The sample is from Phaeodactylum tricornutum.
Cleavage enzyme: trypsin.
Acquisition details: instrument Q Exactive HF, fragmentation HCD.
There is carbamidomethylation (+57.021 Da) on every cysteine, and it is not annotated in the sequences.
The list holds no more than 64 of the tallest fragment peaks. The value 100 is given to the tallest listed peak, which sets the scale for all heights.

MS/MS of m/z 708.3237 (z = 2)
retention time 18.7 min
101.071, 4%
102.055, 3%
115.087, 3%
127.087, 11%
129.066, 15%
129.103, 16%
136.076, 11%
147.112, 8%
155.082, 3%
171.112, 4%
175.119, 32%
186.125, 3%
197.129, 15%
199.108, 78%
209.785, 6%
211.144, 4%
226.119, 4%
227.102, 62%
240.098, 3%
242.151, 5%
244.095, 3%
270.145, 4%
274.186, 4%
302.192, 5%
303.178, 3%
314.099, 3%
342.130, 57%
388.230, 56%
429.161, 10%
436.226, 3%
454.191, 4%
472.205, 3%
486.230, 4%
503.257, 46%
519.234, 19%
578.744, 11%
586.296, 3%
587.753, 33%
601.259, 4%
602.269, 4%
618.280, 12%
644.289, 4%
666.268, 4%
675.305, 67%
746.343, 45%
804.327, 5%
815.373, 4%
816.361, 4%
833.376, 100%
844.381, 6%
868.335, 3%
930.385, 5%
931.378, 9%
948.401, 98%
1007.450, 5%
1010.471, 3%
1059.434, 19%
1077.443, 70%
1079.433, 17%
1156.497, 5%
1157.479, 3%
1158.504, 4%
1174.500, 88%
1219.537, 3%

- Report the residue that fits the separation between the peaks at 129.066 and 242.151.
  The gap amounts to 113.085; the matching residue is leucine or isoleucine (L/I) at residue mass 113.084.

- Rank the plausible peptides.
  #1 GALPEDSAGDDNVR	99%

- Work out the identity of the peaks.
  101.071,a2
102.055,imm(E)
129.066,b2
175.119,y1
199.108,int(PE-CO)
211.144,int(LP)
227.102,int(PE)
242.151,b3
244.095,int(AGD)
274.186,y2
342.130,int(PED)
388.230,y3
429.161,int(PEDS)
486.230,y4-NH3
503.257,y4
578.744,y11-H2O^2
587.753,y11^2
601.259,y5-NH3
618.280,y5
644.289,y12^2
675.305,y6
746.343,y7
833.376,y8
930.385,y9-H2O
931.378,y9-NH3
948.401,y9
1059.434,y10-H2O
1077.443,y10
1157.479,y11-NH3
1174.500,y11

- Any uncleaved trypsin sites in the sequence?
  It has none.